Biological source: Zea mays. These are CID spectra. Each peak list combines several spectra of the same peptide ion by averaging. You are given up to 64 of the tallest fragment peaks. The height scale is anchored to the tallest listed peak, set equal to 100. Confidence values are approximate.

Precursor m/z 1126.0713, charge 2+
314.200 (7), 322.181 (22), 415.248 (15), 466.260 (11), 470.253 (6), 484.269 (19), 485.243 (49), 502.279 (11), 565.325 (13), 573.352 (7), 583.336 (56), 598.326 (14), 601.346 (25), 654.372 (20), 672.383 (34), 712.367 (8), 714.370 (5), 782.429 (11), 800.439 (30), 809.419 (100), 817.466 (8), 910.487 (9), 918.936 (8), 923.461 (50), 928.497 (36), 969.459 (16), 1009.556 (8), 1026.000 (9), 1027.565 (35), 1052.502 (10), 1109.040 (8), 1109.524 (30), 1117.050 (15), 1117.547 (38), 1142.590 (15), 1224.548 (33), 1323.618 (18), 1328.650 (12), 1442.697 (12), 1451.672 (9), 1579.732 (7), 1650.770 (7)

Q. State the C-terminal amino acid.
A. Arginine (R)

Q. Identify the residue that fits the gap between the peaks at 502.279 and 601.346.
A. The separation is 99.067, consistent with valine (V) at residue mass 99.068.

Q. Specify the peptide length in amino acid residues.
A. The peptide has 20 residues.

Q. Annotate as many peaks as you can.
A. y2 +FR (322.181), y3 +Y (485.243), y4 +L (598.326), y5 +N (712.367), y6 +P (809.419), y7 +N (923.461), y8 +E (1052.502), y9 +G (1109.524), y10 +D (1224.548), y11 +V (1323.618), y12 +Q (1451.672), y13 +Q (1579.732), y14 +A (1650.770), y16^2 +SV (918.936), y17^2 +T (969.459), y18^2 +I (1026.000), b3 +SLI (314.200), b4 +T (415.248), b5 +S (502.279), b6 +V (601.346), b7 +A (672.383), b8 +Q (800.439), b9 +Q (928.497), b10 +V (1027.565), b11 +D (1142.590), b13 +GE (1328.650), b14 +N (1442.697), b5-H2O (484.269), b6-H2O (583.336), b7-H2O (654.372), b8-H2O (782.429), b9-H2O (910.487), b10-H2O (1009.556), a6 (573.352), p-H2O^2 (1117.050), p-NH3^2 (1117.547)

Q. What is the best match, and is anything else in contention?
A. SLITSVAQQVDGENPNLYFR
Reliability: 0.99

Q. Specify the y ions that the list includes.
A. y2, y3, y4, y5, y6, y7, y8, y9, y10, y11, y12, y13, y14, y16, y17 and y18.

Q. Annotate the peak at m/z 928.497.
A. What appears at m/z 928.497 is b9, namely the first 9 residues (SLITSVAQQ), charge 1+.

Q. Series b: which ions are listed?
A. b3, b4, b5, b6, b7, b8, b9, b10, b11, b13 and b14.

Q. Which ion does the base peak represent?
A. m/z 809.419 is labelled y6, which refers to the last 6 residues (PNLYFR), charge 1+.